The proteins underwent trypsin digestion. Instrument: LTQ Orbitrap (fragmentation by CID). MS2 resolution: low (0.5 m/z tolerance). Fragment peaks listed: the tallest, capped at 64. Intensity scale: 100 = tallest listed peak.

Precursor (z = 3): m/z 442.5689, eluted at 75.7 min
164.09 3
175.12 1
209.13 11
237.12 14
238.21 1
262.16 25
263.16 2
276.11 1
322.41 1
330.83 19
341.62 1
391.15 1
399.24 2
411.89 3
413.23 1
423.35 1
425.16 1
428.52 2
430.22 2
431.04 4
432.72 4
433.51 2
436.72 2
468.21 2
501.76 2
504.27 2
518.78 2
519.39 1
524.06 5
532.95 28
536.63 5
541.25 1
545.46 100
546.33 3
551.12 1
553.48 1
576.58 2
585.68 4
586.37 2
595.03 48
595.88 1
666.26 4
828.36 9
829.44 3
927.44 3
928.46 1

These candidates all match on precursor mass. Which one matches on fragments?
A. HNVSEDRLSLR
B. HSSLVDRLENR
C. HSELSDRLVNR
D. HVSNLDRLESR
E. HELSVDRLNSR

It is D, HVSNLDRLESR.

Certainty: 99%
Assigned peaks: y2 = 262.16; y4 = 504.27; y5^2 = 330.83; y8^2 = 501.76; y9^2 = 545.46; y10^2 = 595.03; b2 = 237.12; b6 = 666.26; b7^2 = 411.89; b9^2 = 532.95; a2 = 209.13